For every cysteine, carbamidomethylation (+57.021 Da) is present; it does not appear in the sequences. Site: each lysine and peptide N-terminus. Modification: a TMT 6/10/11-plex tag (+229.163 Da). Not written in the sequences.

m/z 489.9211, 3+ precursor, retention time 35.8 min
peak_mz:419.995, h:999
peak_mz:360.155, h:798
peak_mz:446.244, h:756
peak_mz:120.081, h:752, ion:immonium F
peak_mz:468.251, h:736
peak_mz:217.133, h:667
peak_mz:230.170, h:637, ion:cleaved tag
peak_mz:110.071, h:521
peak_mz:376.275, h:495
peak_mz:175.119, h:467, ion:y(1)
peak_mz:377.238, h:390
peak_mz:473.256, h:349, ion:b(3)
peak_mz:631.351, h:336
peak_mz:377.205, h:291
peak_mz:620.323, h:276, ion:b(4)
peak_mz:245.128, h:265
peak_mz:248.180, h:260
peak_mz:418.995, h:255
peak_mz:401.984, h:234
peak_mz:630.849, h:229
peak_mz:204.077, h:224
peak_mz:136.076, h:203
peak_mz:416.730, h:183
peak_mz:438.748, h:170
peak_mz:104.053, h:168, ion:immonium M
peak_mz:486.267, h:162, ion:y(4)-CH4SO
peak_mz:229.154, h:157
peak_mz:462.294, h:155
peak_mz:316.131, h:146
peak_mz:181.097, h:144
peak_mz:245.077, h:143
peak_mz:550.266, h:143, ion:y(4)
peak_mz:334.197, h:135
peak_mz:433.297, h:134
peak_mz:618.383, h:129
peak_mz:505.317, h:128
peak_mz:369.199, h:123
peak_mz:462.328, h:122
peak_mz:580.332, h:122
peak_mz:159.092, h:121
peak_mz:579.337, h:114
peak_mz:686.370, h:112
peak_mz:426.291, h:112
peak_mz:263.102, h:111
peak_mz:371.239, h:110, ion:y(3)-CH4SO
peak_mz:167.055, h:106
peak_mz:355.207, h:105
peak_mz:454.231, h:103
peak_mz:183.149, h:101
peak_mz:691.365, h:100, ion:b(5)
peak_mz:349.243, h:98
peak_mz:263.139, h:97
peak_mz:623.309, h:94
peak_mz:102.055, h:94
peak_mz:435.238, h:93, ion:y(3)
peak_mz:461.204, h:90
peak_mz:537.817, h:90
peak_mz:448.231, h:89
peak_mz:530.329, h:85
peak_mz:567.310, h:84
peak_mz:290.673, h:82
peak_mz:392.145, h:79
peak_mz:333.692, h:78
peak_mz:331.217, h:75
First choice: AGDFANLDLM[Oxidation]R (confidence 99%)
Modified residues: oxidation on M10
Molecular formula: C60[13C]4H103N16[15N]O20S
Calculated mass: 1466.7391 Da
Explained intensity: 22%
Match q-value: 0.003
Precursor neutral mass: 1466.741 Da
Order not fixed by the main ion series: A1-D3, N6-L7, L9-M10

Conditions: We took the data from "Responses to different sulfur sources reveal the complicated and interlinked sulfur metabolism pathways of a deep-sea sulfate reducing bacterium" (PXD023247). Material from Oceanidesulfovibrio marinus was analysed. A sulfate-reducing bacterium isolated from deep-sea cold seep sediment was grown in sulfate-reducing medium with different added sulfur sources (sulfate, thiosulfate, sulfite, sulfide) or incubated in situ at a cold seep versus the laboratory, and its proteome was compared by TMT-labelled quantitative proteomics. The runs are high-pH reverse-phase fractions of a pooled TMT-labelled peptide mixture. The sample: run type: fraction series; strain: CS1; material: cells. For digestion, trypsin was used. MS2 spectra: HCD, acquired on Q Exactive Plus.